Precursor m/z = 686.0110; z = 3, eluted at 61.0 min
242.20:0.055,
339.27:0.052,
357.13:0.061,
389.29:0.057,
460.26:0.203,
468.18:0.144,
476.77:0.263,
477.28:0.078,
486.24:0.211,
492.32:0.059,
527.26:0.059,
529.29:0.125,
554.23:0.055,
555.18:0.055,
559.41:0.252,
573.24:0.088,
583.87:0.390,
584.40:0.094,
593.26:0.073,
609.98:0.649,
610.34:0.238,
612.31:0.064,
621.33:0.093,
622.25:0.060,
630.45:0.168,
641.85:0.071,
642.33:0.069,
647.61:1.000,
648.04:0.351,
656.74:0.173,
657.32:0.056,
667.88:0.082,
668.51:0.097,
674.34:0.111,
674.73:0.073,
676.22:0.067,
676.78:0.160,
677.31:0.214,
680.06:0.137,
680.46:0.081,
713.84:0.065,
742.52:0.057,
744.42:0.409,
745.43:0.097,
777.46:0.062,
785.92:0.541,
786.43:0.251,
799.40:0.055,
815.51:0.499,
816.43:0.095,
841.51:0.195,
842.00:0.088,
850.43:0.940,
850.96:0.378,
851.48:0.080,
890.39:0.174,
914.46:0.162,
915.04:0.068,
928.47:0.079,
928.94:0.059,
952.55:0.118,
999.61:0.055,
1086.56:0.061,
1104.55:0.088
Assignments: b3-H2O at 339.27; b3 at 357.13; y3 at 389.29; y4 at 460.26; y9^2 at 476.77; b4 at 486.24; y10^2 at 527.26; y5 at 559.41; b5 at 573.24; y11^2 at 583.87; y17^3 at 609.98; b11^2 at 621.33; y6 at 630.45; y18^3 or b12-H2O^2 at 647.61; b12^2 at 656.74; precursor-H2O^3 at 680.06; b13^2 at 713.84; y14^2 at 742.52; y7 at 744.42; y7 13C at 745.43; y15^2 at 785.92; y8 at 815.51; y8 13C at 816.43; y16-H2O^2 at 841.51; y16^2 at 850.43; b8 at 890.39; y17^2 at 914.46; y9 at 952.55; b10-H2O at 1086.56; b10 at 1104.55
Match: DLKESDSDLTHANAVATIR (confidence 99%)
Modified residues: none | Molecular formula: C85H142N26O33 | Calculated monoisotopic mass: 2055.0233 Da | Mass error: -5.9 ppm | Bonds covered: 13 of 18 | Observed mass: 2055.011 Da

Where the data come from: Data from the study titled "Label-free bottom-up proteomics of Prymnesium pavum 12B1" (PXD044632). Sample: Prymnesium parvum. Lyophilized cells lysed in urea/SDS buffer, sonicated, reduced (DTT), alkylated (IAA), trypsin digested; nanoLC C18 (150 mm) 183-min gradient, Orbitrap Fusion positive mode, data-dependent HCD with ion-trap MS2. Experimental condition: strain: 12B1; material: lyophilized cell pellet; extract: tryptic peptides (urea/SDS lysate). Peptides were produced with trypsin as the protease. The peptide ions were fragmented by CID; the mass spectrometer was Orbitrap Fusion. Fragment masses are of low resolution, good to about 0.5 m/z.